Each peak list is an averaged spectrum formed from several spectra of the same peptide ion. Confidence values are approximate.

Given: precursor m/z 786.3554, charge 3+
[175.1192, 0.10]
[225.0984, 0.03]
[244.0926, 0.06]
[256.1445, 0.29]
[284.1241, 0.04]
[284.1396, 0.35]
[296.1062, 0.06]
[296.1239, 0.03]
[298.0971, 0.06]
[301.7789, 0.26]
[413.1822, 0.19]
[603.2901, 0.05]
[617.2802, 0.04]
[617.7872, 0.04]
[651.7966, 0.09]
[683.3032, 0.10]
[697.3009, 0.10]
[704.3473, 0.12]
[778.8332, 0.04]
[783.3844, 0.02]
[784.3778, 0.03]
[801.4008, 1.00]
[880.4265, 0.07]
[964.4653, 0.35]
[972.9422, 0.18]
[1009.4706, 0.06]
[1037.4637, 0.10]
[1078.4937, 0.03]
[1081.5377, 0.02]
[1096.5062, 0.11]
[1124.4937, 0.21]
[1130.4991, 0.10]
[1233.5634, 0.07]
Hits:
1) PWEPVRDESHC(cam)YPSGWQAR: 99%
Modified residues: carbamidomethylation on C11 | Calculated monoisotopic mass: 2356.0443 Da | Matched intensity: 84% | Backbone bonds with an ion: 11 of 18 | Protein: [Ribosomal protein uS5]-alanine N-acetyltransferase (rimJ, P0A948) | Position in protein: 44-62 | Organism: Escherichia coli
Ion assignments: 175.1192 [y_1]; 225.0984 [internal-SH]; 256.1445 [a_2]; 284.1396 [b_2]; 298.0971 [internal-HC(cam)]; 413.1822 [b_3]; 617.2802 [b_10 2+]; 617.7872 [b_10 2+ M+1]; 697.3009 [b_11 2+]; 704.3473 [y_6]; 778.8332 [b_12 2+]; 783.3844 [y_7-H2O]; 784.3778 [y_7-NH3]; 801.4008 [y_7]; 880.4265 [b_7]; 964.4653 [y_8]; 972.9422 [y_16 2+]; 1009.4706 [b_8]; 1037.4637 [y_17 2+]; 1078.4937 [b_9-H2O]; 1096.5062 [b_9]; 1124.4937 [y_9]; 1130.4991 [y_18 2+]; 1233.5634 [b_10]

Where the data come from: Organism of origin: Escherichia coli. The fragments were produced by HCD.